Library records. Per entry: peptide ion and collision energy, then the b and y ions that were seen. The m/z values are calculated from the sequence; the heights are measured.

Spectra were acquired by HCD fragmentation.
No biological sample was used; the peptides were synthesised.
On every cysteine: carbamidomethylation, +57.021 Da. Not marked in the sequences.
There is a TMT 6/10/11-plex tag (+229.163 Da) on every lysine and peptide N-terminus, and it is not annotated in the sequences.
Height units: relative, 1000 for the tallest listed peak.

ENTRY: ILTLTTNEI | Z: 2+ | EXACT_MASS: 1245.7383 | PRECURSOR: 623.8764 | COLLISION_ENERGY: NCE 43
m/z, abundance, label
132.1019, 70, y1
343.2543, 460, b1
456.3383, 530, b2
557.3860, 1000, b3
670.4701, 410, b4
771.5178, 150, b5
872.5654, 30, b6
986.6083, 20, b7

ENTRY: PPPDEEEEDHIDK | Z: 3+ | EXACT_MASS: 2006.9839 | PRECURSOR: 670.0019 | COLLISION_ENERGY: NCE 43
m/z, abundance, label
246.1550, 20, y2^2+
327.2230, 150, b1
371.2265, 130, y4^2+
376.2757, 1000, y1
424.2757, 30, b2
428.7399, 20, y5^2+
491.3027, 900, y2
557.7825, 10, y7^2+
604.3867, 510, y3
636.3555, 500, b4
686.8251, 10, y9^2+
702.8094, 10, b10^2+
741.4457, 140, y4
765.3980, 210, b5
792.8650, 20, y11^2+
841.3914, 20, y12^2+
856.4726, 40, y5
894.4406, 130, b6
985.5152, 20, y6
1023.4832, 60, b7
1152.5258, 20, b8
1267.5527, 110, b9

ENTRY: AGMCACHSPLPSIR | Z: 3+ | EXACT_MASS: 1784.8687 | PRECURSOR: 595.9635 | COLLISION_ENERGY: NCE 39
m/z, abundance, label
175.1190, 410, y1
236.6475, 10, y4^2+
288.2030, 70, y2
301.2073, 60, b1
358.2288, 100, b2
375.2350, 40, y3
472.2878, 400, y4
489.2693, 250, b3
509.2169, 80, b7^2+
552.7330, 130, b8^2+
585.3719, 60, y5
601.2593, 30, b9^2+
649.2999, 390, b4
657.8014, 30, b10^2+
682.4246, 1000, y6
720.3370, 410, b5
769.4567, 470, y7
880.3677, 410, b6
906.5156, 100, y8
1066.5463, 40, y9

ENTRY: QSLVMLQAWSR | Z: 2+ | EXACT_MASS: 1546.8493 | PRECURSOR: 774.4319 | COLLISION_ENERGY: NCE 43
m/z, abundance, label
175.1190, 630, y1
262.1510, 180, y2
358.2288, 620, b1
445.2608, 650, b2
448.2303, 140, y3
519.2674, 180, y4
558.3448, 770, b3
647.3260, 90, y5
657.4133, 1000, b4
760.4100, 120, y6
788.4538, 770, b5
891.4506, 100, y7
901.5378, 210, b6
990.5189, 90, y8
1029.5964, 100, b7
1100.6335, 50, b8
1103.6030, 60, y9
1190.6350, 150, y10

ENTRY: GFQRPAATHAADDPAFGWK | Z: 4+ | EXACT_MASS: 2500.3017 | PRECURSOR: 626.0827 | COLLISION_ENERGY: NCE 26
m/z, abundance, label
281.6812, 30, y2^2+
287.1917, 10, b1
359.7135, 50, b4^2+
376.2757, 450, y1
383.7261, 20, y4^2+
399.2226, 170, b9^3+
422.9017, 120, b10^3+
434.2601, 20, b2
446.5807, 60, b11^3+
467.7710, 40, y6^2+
479.2770, 20, b7^2+
484.9230, 160, b12^3+
523.2653, 1000, b13^3+
529.8008, 130, b8^2+
555.6163, 280, b14^3+
562.3550, 260, y2
579.2953, 70, b15^3+
598.3303, 220, b9^2+
619.3765, 670, y3
633.8489, 110, b10^2+
647.3374, 10, y16^3+
669.3674, 80, b11^2+
726.8809, 200, b12^2+
766.4449, 360, y4
784.3943, 890, b13^2+
832.9208, 60, b14^2+
837.4821, 90, y5
868.4393, 140, b15^2+
934.5348, 80, y6
970.4843, 30, b17^2+
1049.5618, 10, y7
1058.5945, 20, b8

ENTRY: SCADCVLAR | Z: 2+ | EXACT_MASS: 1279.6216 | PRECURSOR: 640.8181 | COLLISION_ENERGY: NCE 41
m/z, abundance, label
175.1190, 940, y1
246.1561, 140, y2
317.2022, 170, b1
359.2401, 110, y3
458.3085, 80, y4
477.2329, 250, b2
548.2700, 220, b3
618.3392, 920, y5
663.2969, 1000, b4
733.3661, 100, y6
804.4033, 110, y7
823.3276, 880, b5
922.3960, 380, b6
964.4339, 130, y8
1035.4801, 120, b7

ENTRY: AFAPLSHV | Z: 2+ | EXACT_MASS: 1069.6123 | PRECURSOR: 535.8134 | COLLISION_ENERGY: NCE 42
m/z, abundance, label
255.1452, 310, y2
301.2073, 240, b1
342.1772, 80, y3
448.2757, 420, b2
519.3129, 1000, b3
552.3140, 20, y5
616.3656, 120, b4
729.4497, 200, b5
816.4817, 120, b6

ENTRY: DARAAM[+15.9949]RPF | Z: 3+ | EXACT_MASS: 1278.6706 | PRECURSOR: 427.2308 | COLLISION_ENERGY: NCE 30
m/z, abundance, label
263.1390, 110, y2
286.6713, 110, b3^2+
322.1899, 14, b4^2+
345.1971, 1000, b1
357.7084, 27, b5^2+
416.2343, 41, b2
419.2401, 27, y3
431.2261, 27, b6^2+
468.2476, 507, y8^2+
566.2755, 27, y4
708.3497, 14, y6

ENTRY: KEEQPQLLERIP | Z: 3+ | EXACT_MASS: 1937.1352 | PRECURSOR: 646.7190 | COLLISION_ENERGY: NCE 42
m/z, abundance, label
116.0706, 390, y1
229.1547, 40, y2
294.2177, 190, b1^2+
358.7390, 310, b2^2+
385.2558, 330, y3
423.2603, 740, b3^2+
487.2896, 1000, b4^2+
514.2984, 150, y4
535.8160, 130, b5^2+
587.4281, 140, b1
599.8452, 920, b6^2+
627.3824, 270, y5
656.3873, 450, b7^2+
712.9293, 140, b8^2+
716.4707, 90, b2
740.4665, 260, y6
777.4506, 170, b9^2+
845.5133, 150, b3
868.5251, 200, y7
965.5778, 470, y8
973.5718, 170, b4
1093.6365, 130, y9
1222.6790, 70, y10
1351.7216, 60, y11

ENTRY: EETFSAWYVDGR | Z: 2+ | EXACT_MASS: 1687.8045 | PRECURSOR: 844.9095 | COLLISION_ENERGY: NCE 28
m/z, abundance, label
175.1190, 64, y1
232.1404, 1000, y2
347.1674, 43, y3
359.2128, 128, b1
488.2554, 149, b2
589.3031, 85, b3
609.2991, 43, y5
736.3715, 106, b4
795.3784, 43, y6
823.4035, 128, b5
866.4155, 43, y7
894.4406, 192, b6
953.4476, 43, y8
1080.5199, 106, b7
1100.5160, 43, y9
1201.5636, 85, y10
1243.5833, 106, b8
1330.6062, 85, y11
1342.6517, 64, b9
1457.6786, 468, b10
1514.7001, 21, b11